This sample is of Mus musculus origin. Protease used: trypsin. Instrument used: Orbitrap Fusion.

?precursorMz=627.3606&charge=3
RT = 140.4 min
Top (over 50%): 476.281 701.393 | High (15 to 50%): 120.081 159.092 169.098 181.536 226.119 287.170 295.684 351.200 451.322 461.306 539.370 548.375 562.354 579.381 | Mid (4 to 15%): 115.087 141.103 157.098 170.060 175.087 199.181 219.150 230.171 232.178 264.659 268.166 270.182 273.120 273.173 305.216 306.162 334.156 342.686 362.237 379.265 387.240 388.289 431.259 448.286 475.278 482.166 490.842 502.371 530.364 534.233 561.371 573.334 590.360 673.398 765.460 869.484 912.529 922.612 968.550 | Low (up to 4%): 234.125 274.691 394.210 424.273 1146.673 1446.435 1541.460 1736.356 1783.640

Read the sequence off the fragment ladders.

Converting the precursor at m/z 627.3606 (3+) to neutral mass gives 1879.060 Da.

y ladder as read from the C-terminus, with water plus a proton (19.018) as the base:
y1 451.322: +432.304 = K(+304.21)
y2 579.381: +128.059 = Q
y3 765.460: +186.079 = W
y4 912.529: +147.069 = F
Remaining mass between the last y ion and MH+: 967.54 = an unassigned stretch

Reading from the N-terminal end, the b series starts at a proton (1.007):
b1 362.237: +361.230 = G with the terminal +304.21
b2 476.281: +114.044 = N
b3 573.334: +97.053 = P
b4 701.393: +128.059 = Q
b6 869.484: +168.091 = a gap consistent with A + P
b7 968.550: +99.066 = V

Partial sequence: (tmtpro)-GNPQ<168.091>VFWQK(tmtpro).

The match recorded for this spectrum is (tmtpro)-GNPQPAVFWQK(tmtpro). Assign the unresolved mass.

Gap 168.091 -> PA (168.090)
The peptide's calculated mass is 1879.060 Da.

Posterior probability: 99%
Peak labels: 120.081 [immonium F] | 141.103 [internal PA-CO] | 159.092 [immonium W] | 169.098 [internal PA] | 226.119 [internal PQ] | 268.166 [internal PAV] | 305.216 [tag ion] | 306.162 [internal FW-CO] | 334.156 [internal FW] | 362.237 [b(1)] | 394.210 [internal PQPA] | 448.286 [a(2)] | 451.322 [y(1)] | 476.281 [b(2)] | 561.371 [y(2)-H2O] | 562.354 [y(2)-NH3] | 573.334 [b(3)] | 579.381 [y(2)] | 673.398 [a(4)] | 701.393 [b(4)] | 765.460 [y(3)] | 869.484 [b(6)] | 912.529 [y(4)] | 968.550 [b(7)]